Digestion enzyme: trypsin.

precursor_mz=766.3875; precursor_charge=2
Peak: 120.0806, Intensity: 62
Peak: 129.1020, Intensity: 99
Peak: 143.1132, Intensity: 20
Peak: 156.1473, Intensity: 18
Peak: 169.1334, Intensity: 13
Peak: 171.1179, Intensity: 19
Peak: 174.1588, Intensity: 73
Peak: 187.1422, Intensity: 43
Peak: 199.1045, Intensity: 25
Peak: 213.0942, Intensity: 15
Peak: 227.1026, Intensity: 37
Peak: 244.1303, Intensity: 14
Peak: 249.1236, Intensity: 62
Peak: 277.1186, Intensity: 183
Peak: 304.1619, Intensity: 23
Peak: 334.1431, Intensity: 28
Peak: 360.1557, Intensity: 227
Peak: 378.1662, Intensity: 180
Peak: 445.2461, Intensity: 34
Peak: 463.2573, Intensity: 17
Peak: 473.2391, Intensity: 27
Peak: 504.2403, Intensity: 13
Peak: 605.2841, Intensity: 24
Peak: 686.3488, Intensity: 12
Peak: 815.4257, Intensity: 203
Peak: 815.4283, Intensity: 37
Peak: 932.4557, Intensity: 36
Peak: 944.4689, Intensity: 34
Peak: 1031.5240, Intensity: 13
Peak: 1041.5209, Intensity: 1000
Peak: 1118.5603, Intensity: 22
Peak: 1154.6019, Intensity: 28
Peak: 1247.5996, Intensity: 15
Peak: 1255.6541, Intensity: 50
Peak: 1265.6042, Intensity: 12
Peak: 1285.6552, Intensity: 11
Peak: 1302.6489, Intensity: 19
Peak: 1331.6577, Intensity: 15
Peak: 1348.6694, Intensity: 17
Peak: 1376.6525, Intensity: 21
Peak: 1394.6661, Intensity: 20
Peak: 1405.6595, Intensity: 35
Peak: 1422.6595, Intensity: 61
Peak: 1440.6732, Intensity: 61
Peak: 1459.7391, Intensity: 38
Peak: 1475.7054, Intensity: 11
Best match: FETIPEPLTAEER (prob. 99%)
Formula: C68H106N16O24
Mass error: +2.5 ppm
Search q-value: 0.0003
Measured neutral mass: 1530.760 Da
Order not shown by the fragments: F1-E2, P7-L8, A10-E11, E12-R13
Ion assignments:
immonium F 120.0806
internal PE 227.1026
a(2) 249.1236
b(2) 277.1186
y(2) 304.1619
b(3)-H2O 360.1557
b(3) 378.1662
b(4)-H2O 473.2391
y(4) 504.2403
y(5) 605.2841
y(7) 815.4257
y(8) 944.4689
y(9) 1041.5209
y(10) 1154.6019
y(11) 1255.6541
Probable co-eluting peptide: AVLESVGIEVEEEK (2+), giving y(8) 932.4557, y(9) 1031.5240, y(10) 1118.5603, y(11) 1247.5996